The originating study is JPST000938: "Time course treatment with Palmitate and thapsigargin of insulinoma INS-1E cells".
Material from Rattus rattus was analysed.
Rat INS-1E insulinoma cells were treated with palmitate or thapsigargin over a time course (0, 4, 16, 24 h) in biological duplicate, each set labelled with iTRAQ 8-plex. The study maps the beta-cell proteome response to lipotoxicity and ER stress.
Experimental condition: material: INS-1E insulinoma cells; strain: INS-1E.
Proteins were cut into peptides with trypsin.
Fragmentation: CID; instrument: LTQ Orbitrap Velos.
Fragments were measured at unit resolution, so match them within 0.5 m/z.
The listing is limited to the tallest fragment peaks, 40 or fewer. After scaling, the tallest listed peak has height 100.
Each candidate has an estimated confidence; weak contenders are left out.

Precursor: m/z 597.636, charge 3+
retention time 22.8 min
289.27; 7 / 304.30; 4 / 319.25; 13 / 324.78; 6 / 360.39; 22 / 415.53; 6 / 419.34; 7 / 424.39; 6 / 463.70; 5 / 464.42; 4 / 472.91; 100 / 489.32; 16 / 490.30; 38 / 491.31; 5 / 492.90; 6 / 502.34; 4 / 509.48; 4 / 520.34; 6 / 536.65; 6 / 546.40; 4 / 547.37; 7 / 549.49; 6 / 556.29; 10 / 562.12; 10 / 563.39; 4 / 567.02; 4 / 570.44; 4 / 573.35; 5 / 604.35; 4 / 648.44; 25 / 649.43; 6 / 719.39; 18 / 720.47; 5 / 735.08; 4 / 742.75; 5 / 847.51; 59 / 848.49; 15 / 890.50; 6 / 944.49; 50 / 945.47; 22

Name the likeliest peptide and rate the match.
(itraq8)-NTAGAQPQDDSIGGR
Probability correct: 99%

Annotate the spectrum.
472.91 y9^2+ or b7^2+, 847.51 b6 or y8, 944.49 y9, 648.44 b4, 945.47 y9 13C, 360.39 y7^2+, 719.39 y7 or b5, 489.32 y5, 419.34 b1, 289.27 y3, 520.34 b2, 649.43 b4 13C, 573.35 b3-H2O, 502.34 b2-H2O, 604.35 y6

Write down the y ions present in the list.
y3, y5, y6, y7 and y9.

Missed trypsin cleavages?
None.

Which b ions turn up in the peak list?
b1, b2 and b4.

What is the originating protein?
E3 ubiquitin-protein ligase TRIP12 (Trip12, F1LP64, Rattus norvegicus), residues 19 to 33.